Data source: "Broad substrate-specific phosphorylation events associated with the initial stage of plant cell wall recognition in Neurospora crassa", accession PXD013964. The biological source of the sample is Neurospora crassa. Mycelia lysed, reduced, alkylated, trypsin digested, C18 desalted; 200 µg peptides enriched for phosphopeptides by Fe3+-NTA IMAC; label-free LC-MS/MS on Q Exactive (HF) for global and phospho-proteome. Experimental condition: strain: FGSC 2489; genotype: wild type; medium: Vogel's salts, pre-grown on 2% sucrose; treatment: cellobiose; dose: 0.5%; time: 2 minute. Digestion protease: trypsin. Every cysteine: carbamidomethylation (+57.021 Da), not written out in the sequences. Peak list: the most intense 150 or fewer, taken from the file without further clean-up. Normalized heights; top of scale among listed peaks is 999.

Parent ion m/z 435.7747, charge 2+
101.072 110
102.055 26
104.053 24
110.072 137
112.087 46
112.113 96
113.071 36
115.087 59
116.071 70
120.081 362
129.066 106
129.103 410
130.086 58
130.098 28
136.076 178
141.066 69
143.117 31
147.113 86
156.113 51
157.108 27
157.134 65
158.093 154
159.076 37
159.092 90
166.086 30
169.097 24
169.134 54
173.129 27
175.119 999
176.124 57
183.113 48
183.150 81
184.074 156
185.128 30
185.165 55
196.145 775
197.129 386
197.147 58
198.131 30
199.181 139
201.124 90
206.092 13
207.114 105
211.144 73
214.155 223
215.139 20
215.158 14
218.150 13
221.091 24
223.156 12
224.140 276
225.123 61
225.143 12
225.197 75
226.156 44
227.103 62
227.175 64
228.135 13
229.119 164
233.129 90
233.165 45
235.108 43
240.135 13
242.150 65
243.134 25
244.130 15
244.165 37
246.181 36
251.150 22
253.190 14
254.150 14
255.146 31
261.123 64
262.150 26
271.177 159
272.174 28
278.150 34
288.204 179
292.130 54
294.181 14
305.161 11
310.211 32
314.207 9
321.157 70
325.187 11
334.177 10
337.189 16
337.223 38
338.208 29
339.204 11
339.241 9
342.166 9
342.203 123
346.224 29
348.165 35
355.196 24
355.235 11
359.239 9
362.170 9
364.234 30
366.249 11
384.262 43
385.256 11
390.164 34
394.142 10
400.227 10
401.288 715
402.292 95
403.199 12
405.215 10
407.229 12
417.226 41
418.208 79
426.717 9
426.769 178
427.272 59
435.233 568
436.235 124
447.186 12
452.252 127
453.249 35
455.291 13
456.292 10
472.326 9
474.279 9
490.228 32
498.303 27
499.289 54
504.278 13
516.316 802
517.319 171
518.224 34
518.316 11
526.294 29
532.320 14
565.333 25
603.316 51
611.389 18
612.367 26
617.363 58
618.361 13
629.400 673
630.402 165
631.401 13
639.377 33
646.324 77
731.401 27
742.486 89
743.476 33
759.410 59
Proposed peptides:
1) QLIDLLR | 99%
Mods: none; Explained intensity: 49%; Backbone bonds with an ion: 6 of 6; Species: Neurospora crassa; Order not shown by the fragments: none
Peak identities:
175.119 y1
516.316 y4
401.288 y3
629.400 y5
224.140 b2-H2O
214.155 a2
288.204 y2
426.769 p-H2O++
517.319 y4 isotope
630.402 y5 isotope
229.119 internal ID
271.177 y2-NH3
158.093 y1-NH3
199.181 internal LI-CO
452.252 b4-H2O
342.203 internal LID
101.072 a1
402.292 y3 isotope
201.124 internal ID-CO
742.486 y6
242.150 b2
227.175 internal LI
225.123 b2-NH3
427.272 p-H2O++ isotope
176.124 y1 isotope
499.289 y4-NH3
112.087 immonium R-NH3
384.262 y3-NH3
337.223 b3-H2O
338.208 b3-NH3
157.108 y1-H2O
498.303 y4-H2O
565.333 b5-H2O
611.389 y5-H2O
215.158 a2 isotope
455.291 internal LIDL
631.401 y5 2nd isotope
225.143 b2-H2O isotope
355.235 b3